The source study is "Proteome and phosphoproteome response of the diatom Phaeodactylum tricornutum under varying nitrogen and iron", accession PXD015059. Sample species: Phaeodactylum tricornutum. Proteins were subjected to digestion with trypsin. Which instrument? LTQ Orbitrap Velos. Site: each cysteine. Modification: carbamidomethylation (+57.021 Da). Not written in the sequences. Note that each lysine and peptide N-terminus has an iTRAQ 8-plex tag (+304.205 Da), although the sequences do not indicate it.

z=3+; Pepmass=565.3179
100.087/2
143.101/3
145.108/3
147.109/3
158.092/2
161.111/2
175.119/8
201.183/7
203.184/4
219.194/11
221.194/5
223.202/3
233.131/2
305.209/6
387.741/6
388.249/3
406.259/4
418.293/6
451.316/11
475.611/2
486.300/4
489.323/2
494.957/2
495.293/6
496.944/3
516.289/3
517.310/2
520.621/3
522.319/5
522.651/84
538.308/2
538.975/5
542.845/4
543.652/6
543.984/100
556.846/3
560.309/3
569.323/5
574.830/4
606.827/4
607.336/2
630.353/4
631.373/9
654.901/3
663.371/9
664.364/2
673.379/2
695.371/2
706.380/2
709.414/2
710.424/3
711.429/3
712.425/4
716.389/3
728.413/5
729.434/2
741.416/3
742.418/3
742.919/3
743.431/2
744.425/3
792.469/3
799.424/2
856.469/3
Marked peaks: 158.092 -> y1-NH3, 175.119 -> y1, 387.741 -> b4(2+), 418.293 -> b1, 543.984 -> precursor-CH4SO(3+), 556.846 -> b7(2+), 630.353 -> b8(2+), 695.371 -> y5, 856.469 -> y7-CH4SO
Best match: IAERPQLM(ox)LM(ox)R (confidence 90%)
PTMs: oxidation on M8 and oxidation on M10
Calculated monoisotopic mass: 1692.9322 Da
Precursor mass error: -0.2 ppm
Taxon: Phaeodactylum tricornutum
Precursor neutral mass: 1692.932 Da